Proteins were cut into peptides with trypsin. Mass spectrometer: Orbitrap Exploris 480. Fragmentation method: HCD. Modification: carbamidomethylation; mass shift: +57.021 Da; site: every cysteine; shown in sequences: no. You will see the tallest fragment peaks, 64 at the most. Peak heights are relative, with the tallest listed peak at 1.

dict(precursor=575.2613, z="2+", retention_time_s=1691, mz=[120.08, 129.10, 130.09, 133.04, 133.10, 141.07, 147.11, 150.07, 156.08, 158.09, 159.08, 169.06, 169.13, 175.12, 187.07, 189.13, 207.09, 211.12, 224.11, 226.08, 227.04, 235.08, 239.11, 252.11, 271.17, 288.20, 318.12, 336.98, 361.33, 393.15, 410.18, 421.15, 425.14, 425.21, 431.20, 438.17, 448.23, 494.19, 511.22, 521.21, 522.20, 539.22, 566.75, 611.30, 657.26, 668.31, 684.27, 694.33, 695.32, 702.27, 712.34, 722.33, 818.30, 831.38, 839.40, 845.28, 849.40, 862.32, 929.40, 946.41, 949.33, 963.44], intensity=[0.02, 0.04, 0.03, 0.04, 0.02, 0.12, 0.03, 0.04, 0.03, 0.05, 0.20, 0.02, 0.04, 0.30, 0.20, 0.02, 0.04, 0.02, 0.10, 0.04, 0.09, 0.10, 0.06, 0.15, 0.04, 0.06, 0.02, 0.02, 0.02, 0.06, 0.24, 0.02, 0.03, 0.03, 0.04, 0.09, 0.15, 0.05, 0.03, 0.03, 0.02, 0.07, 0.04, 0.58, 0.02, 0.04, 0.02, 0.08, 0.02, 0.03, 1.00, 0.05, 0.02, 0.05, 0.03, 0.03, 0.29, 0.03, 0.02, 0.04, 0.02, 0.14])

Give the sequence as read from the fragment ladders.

Precursor neutral mass is 1148.508 Da (m/z 575.2613, charge state 2+).

With water plus a proton (19.018) as the starting point, the y ladder from the C-terminus reads:
y1 175.12: +156.10 = R
y2 288.20: +113.08 = L/I
y3 448.23: +160.03 = C(+57.02)
y4 611.30: +163.07 = Y
y5 712.34: +101.04 = T
y6 849.40: +137.06 = H
y7 963.44: +114.04 = N
Delta mass, final y ion to intact peptide (MH+): 186.08 = a gap, perhaps W, or A + D, or E + G

b ladder, read from the N-terminal end, beginning with a proton (1.007):
b? 187.07: +186.06 = a gap, perhaps W, or A + D, or E + G
b? 438.17: +251.10 = a gap, perhaps H + N
b? 539.22: +101.05 = T
b? 862.32: +323.10 = a gap, perhaps C(+57.02) + Y
Last b ion to MH+ minus water: 269.18 = a gap, perhaps L/I + R

The steps fix [186.06]NHTYCLR, where a mass stands for residues that they leave open. Any L could be I.

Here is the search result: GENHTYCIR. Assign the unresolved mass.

Gap 186.06 -> GE (186.064)
Its calculated mass is 1148.503 Da, and the precursor gives 1148.508.

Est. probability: 0.99
Explained peaks: 712.34 [y5]; 611.30 [y4]; 175.12 [y1]; 849.40 [y6]; 410.18 [a4]; 159.08 [a2]; 187.07 [b2]; 448.23 [y3]; 252.11 [internal NH]; 963.44 [y7]; 224.11 [internal NH-CO]; 438.17 [b4]; 694.33 [y5-H2O]; 539.22 [b5]; 288.20 [y2]; 239.11 [internal HT]; 158.09 [y1-NH3]; 831.38 [y6-H2O]; 133.04 [imm(C(cam))]; 946.41 [y7-NH3]; 271.17 [y2-NH3]; 431.20 [y3-NH3]; 566.75 [prec-NH3^2+]; 862.32 [b7]; 845.28 [b7-NH3]; 511.22 [a5]; 521.21 [b5-H2O]; 425.21 [y6^2+]; 684.27 [b6-H2O]; 695.32 [y5-NH3]; 421.15 [b4-NH3]; 169.06 [b2-H2O]; 211.12 [internal HT-CO]